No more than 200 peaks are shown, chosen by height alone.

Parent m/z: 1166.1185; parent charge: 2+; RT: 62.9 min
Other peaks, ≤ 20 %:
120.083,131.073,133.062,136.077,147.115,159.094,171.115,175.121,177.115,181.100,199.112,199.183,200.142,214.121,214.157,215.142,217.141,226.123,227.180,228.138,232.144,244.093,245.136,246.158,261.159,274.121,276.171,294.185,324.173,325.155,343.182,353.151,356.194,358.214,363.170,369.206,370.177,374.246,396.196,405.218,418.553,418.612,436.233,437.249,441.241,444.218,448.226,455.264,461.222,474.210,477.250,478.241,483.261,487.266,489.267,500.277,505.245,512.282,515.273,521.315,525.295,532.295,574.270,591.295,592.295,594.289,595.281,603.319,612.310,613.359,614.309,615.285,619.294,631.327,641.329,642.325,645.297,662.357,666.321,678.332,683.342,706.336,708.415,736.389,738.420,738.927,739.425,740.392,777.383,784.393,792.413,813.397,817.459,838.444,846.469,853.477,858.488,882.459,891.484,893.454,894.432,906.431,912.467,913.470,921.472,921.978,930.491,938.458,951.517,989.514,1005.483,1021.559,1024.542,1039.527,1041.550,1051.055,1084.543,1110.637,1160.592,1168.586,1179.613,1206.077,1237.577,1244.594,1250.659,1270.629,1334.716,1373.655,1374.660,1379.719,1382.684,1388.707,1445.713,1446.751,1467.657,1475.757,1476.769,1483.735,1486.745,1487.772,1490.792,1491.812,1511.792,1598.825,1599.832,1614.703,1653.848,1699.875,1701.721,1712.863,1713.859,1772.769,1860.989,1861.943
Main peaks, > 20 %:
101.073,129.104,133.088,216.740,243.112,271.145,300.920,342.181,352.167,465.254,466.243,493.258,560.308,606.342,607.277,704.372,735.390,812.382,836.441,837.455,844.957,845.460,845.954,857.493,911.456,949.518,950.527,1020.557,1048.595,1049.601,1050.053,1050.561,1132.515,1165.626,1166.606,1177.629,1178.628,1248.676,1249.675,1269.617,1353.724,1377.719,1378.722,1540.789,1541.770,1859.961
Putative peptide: LDSRGNPTLEAEVITELGGFGR - 99%
Modified residues: none
Chemical formula: C100H163N29O35
Matched intensity: 35%
Backbone bonds with an ion: 16 of 21
Observed mass: 2330.222 Da
Stretches of unproven order: L1-R4, G5-N6, G19-F20
Peak assignments:
175.121	y1+
232.144	y2+
436.233	y4+
493.258	y5+
606.342	y6+
735.390	y7+
836.441	y8+
949.518	y9+
1048.595	y10+
1177.629	y11+
1248.676	y12+
1377.719	y13+
1490.792	y14+
844.957	y16++
1859.961	y18+
930.491	y18++
740.392	b7+
1382.684	b13+
1050.561	b20++
1160.592	y11-NH3+
893.454	y17-NH3++
921.472	y18-H2O++
683.342	b13-NH3++
911.456	b17-NH3++
1041.550	b20-H2O++
228.138	LGG internal
370.177	GNPT internal
441.241	PTLE internal
512.282	PTLEA internal
120.083	imm. F
736.389	y7+ isotope
845.460	y16++ isotope
845.954	y16++ 2nd isotope
921.978	y18-H2O++ isotope
950.527	y9+ isotope
1049.601	y10+ isotope
1051.055	b20++ isotope
1178.628	y11+ isotope
1249.675	y12+ isotope
1378.722	y13+ isotope
1379.719	y13+ 2nd isotope

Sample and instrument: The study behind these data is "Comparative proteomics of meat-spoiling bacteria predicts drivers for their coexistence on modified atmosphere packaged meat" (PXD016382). Recorded for this sample: material: bacterial cells; medium: meat simulation medium; time: exponential growth phase. For digestion, trypsin was used. Fragmentation by HCD; spectra measured on Q Exactive HF-X.